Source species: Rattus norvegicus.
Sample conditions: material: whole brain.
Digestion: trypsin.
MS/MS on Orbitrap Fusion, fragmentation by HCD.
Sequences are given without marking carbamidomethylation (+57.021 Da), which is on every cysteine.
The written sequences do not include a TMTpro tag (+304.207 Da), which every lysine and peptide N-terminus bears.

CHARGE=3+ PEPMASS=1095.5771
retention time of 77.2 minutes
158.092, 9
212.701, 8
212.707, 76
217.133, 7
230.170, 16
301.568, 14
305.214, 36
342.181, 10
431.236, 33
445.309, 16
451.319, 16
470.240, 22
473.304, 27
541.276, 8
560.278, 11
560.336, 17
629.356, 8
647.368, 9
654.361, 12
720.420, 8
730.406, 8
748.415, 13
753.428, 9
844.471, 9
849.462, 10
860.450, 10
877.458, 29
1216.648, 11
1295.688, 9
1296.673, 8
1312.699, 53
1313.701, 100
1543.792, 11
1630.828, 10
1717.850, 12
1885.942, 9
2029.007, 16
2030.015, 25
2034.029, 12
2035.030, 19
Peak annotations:
  431.236 y5
  560.278 y6 +E
  1312.699 y13
  1313.701 b22++
  158.092 y1-NH3
  1295.688 y13-NH3
  342.181 internal PPF
  470.240 internal PPFQ
  541.276 internal PPFQA
  654.361 internal PPFQAL
  305.214 cleaved tag
Top candidate: ESELEALAPRPASSTEPPFQALVEAAGGR
Certainty: uncertain, 60%